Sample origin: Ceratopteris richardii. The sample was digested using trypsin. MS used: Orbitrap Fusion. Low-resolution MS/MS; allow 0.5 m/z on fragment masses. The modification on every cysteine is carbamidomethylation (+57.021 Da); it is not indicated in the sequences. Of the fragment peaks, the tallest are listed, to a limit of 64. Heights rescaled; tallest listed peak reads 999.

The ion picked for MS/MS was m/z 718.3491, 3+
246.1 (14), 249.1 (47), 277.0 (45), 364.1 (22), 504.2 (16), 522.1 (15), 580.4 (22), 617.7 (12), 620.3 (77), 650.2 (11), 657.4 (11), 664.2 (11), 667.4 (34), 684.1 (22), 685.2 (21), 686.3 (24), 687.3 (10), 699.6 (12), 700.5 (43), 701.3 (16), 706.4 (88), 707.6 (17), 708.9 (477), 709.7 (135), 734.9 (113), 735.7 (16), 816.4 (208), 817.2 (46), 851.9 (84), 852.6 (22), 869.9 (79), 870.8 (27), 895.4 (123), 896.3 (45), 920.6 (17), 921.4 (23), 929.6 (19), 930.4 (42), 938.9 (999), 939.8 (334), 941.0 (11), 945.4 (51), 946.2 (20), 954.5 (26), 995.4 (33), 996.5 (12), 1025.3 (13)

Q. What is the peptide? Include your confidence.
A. YLSSAYPGIADHWYPADVK (confidence 99%)

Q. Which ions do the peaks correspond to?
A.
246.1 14 none
249.1 47 a2
277.0 45 b2
364.1 22 b3
504.2 16 none
522.1 15 none
580.4 22 none
617.7 12 none
620.3 77 none
650.2 11 none
657.4 11 none
664.2 11 none
667.4 34 b6-H2O
684.1 22 none
685.2 21 none
686.3 24 y12++
687.3 10 none
699.6 12 none
700.5 43 none
701.3 16 none
706.4 88 none
707.6 17 none
708.9 477 none
709.7 135 none
734.9 113 y13++
735.7 16 none
816.4 208 y14++
817.2 46 none
851.9 84 y15++
852.6 22 none
869.9 79 none
870.8 27 none
895.4 123 y16++
896.3 45 none
920.6 17 none
921.4 23 none
929.6 19 none
930.4 42 none
938.9 999 y17++
939.8 334 none
941.0 11 none
945.4 51 b17-H2O++
946.2 20 none
954.5 26 b17++
995.4 33 none
996.5 12 none
1025.3 13 none

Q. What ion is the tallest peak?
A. Ion y17++ is the peak at m/z 938.9: the last 17 residues (SSAYPGIADHWYPADVK), charge 2+.

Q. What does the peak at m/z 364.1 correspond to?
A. m/z 364.1 corresponds to b3, i.e. the first 3 residues (YLS), charge 1+.